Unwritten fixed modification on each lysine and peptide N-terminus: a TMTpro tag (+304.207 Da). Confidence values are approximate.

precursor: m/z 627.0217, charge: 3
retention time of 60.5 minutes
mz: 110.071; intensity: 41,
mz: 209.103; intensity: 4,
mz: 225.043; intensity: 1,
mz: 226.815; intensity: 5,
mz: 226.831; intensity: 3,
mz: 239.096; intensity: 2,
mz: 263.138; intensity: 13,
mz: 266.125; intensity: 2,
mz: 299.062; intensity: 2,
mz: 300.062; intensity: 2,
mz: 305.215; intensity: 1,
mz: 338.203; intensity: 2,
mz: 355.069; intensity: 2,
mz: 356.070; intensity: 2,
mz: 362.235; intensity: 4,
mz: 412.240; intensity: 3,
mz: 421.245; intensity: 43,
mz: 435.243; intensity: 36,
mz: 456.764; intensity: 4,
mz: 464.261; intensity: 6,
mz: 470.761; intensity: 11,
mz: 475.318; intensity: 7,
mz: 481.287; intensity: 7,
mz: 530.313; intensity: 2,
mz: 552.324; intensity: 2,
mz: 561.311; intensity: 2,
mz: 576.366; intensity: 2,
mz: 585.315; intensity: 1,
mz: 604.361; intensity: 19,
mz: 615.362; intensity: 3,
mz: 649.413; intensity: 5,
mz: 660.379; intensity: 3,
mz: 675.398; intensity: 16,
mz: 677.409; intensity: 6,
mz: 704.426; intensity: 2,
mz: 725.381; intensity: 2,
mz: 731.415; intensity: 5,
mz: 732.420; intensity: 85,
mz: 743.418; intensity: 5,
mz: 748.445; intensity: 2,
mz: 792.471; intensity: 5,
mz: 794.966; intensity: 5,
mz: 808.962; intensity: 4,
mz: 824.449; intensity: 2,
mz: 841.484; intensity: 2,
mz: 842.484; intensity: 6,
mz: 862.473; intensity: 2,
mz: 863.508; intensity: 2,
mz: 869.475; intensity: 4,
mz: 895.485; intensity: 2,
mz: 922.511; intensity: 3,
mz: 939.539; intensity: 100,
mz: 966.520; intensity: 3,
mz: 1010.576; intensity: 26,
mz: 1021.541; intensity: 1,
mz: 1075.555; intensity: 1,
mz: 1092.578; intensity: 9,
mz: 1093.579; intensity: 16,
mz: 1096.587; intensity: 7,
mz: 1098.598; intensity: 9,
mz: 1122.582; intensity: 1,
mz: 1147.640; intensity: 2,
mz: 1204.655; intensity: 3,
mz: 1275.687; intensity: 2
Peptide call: GLEAGHAPVQRPVPF
Confidence: very high
PTMs: only the fixed ones; Formula: C80[13C]7H136N22[15N]2O22; Calculated mass: 1878.0437 Da; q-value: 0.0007; From protein: Microcin C7 self-immunity protein (mccF, Q6MLQ7); Taxon: Bdellovibrio bacteriovorus; Residues the ladder does not order: R11-V13, P14-F15
Peak annotations:
- y2, 263.138
- y5, 615.362
- y6, 743.418
- y7, 842.484
- y8, 939.539
- y9, 1010.576
- y10, 1147.640
- y11, 1204.655
- y12, 1275.687
- b1, 362.235
- b2, 475.318
- b3, 604.361
- b4, 675.398
- b5, 732.420
- b6, 869.475
- b6++, 435.243
- b7++, 470.761
- b13++, 808.962
- b7-H2O, 922.511
- a3, 576.366
- a5, 704.426
- a6, 841.484
- internal-HA, 209.103
- internal-AGH, 266.125
- internal-PVQR, 481.287
- internal-PVQRPV, 677.409
- imm H, 110.071
- cleaved tag, 305.215

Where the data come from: Peptides were produced with trypsin as the protease. Tandem mass spectra were obtained on Orbitrap Fusion Lumos.